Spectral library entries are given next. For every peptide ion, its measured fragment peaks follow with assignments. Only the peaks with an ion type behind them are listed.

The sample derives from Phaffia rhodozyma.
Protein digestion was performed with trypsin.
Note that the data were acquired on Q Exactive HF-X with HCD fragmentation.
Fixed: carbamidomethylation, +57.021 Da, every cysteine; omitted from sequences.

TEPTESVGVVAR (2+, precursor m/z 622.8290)
171.1127 209 VA internal
175.1189 327 y1
199.1074 293 PT internal
203.1025 500 a2
231.0974 396 b2
244.1290 147 SVG internal
246.1557 233 y2
310.1391 196 b3-18
328.1493 108 b3
345.2242 113 y3
498.7755 116 y10-18^2
501.3139 495 y5
507.7823 999 y10^2
600.3835 155 y6
687.4142 444 y7
816.4568 506 y8
917.5046 356 y9
1014.5573 701 y10
Certainty: firm, 99%